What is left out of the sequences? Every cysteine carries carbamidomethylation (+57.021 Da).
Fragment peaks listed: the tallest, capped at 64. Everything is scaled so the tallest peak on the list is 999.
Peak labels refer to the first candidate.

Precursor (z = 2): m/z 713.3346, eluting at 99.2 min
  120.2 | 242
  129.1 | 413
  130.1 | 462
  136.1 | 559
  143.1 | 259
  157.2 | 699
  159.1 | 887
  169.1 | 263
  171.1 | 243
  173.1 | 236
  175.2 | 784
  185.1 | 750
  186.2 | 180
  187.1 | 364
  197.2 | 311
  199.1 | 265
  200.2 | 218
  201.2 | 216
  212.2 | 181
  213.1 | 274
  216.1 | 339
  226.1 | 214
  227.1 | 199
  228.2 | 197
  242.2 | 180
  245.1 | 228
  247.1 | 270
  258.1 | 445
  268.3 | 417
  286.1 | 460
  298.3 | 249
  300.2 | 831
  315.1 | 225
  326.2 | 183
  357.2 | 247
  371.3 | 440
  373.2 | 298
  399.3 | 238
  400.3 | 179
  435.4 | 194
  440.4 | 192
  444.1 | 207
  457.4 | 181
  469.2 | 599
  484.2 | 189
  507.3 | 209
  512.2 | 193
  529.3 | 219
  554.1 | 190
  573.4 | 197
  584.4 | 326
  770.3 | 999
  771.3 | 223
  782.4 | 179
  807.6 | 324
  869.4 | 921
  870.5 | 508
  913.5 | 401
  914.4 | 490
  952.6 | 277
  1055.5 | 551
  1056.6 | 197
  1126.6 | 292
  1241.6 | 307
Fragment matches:
m/z 175.2: y_1 +R
m/z 469.2: y_3 +MY
m/z 584.4: y_4 +D
m/z 770.3: y_5 +W
m/z 869.4: y_6 +V
m/z 435.4: y_6^2
m/z 1055.5: y_7 +W
m/z 1126.6: y_8 +A
m/z 1241.6: y_9 +D
m/z 185.1: b_2 +LA
m/z 300.2: b_3 +D
m/z 371.3: b_4 +A
m/z 157.2: a_2
m/z 529.3: a_5
m/z 136.1: imm(Y)
m/z 159.1: imm(W)
m/z 771.3: y_5+i
m/z 870.5: y_6+i
m/z 1056.6: y_7+i
Likeliest peptide: LADAWVWDMYR (very strong, 99%)
Modified residues: none
Chemical formula: C67H92N16O17S
Precursor error: -0.0 ppm
Matched intensity: 46%
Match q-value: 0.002
Protein: DUF2469 family protein (MSMEI_2382, I7FBG0)
Protein positions: 61-71

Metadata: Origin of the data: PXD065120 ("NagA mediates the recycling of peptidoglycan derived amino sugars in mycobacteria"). Organism(s): Mycolicibacterium smegmatis. Protein cleavage by trypsin. Source instrument: Orbitrap Fusion. Fragment masses are of low resolution, good to about 0.5 m/z.